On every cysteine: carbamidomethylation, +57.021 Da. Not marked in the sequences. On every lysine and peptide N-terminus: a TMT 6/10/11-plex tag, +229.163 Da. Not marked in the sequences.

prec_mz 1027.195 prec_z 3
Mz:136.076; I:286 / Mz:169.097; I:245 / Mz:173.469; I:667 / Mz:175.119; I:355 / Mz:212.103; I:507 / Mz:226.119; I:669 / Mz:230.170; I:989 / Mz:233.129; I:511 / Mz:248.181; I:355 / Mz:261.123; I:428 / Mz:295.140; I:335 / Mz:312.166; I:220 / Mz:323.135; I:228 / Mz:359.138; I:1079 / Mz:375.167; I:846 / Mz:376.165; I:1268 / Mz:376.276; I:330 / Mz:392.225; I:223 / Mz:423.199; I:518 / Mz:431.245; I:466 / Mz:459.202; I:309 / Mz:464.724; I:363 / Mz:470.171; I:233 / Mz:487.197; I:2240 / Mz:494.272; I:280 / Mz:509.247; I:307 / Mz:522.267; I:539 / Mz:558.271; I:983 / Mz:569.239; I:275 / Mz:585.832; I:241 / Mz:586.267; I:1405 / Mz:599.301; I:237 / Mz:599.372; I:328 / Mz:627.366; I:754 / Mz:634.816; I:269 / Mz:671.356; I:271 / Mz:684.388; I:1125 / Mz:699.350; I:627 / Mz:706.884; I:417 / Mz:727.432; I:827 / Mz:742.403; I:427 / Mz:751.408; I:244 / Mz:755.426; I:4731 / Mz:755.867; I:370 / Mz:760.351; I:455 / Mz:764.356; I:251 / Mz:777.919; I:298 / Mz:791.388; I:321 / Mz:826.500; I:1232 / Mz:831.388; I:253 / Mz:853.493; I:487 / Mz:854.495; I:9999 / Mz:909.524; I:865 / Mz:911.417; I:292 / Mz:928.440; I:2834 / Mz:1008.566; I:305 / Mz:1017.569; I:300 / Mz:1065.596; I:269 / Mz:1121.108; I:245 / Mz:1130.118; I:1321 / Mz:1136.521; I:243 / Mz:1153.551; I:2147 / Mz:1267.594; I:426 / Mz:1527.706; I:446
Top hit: SGGPVGAVPGGM(ox)QVIPYNPQPAGGHYGNR (very likely, 90%)
Molecular formula: C132[13C]4H208N39[15N]O40S
Explained intensity: 73%
Source protein: Putative pab1-binding protein (CTHT_0061050, G0SF74)
Location: 296-324
Protein's organism: Chaetomium thermophilum
Residues whose order the peaks leave open: S1-G3, P4-V5, P9-G10, M12-I15, P16-Y17, P19-Q20, G23-H25, Y26-N28
Peak annotations: immonium Y = 136.08, internal PA = 169.10, y_1 = 175.12, internal NP = 212.10, internal PQ = 226.12, intact tag = 230.17, internal PY-CO = 233.13, internal PY = 261.12, internal PGGM(ox) = 359.14, internal PYN = 375.17, b_3 = 431.25, y_9^2 = 464.72, internal PGGM(ox)Q = 487.20, y_4 = 509.25, internal PGGM(ox)QV = 586.27, a_5 = 599.37, b_5 = 627.37, b_6 = 684.39, a_7 = 727.43, b_7 = 755.43, y_7 = 760.35, y_14^2 = 764.36, a_8 = 826.50, y_8 = 831.39, b_8 = 854.50, y_9-NH3 = 911.42, y_9 = 928.44, b_10 = 1008.57, b_11 = 1065.60, y_11-NH3 = 1136.52, y_11 = 1153.55, y_12 = 1267.59, y_14 = 1527.71

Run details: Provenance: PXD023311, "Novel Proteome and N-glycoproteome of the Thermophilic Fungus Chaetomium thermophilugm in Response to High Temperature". The material is from Thermochaetoides thermophila. The sample: strain: CGMCC 3.17990; material: mycelium; medium: CCM medium; time: 3 days growth; temperature: 30, 50 and 55 °C mixed in one TMT set; fraction: 3. Digestion: trypsin. Setup: Q Exactive Plus, HCD.